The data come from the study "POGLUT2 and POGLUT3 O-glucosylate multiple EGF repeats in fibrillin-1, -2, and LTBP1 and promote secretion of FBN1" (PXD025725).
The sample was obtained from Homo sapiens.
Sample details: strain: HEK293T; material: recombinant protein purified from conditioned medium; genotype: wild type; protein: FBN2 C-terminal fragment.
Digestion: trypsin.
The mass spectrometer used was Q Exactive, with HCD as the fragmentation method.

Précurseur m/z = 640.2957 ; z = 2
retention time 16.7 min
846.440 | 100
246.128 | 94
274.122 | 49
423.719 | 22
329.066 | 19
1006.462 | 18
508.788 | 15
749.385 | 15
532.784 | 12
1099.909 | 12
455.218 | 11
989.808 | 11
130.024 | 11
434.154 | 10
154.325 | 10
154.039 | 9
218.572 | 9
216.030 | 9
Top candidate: C[Carbamidomethyl]IC[Carbamidomethyl]PPGYE[Carbamidomethyl]VK
Reliability: long shot
Other candidates: C[Carbamidomethyl]IC[Carbamidomethyl]PPGYEVK[Carbamidomethyl] (long shot)
Peak assignments for the leading candidate: {"y6": 749.385, "y7": 846.440, "y7²⁺": 423.719, "y8": 1006.462, "b2": 274.122, "b3": 434.154, "a2": 246.128}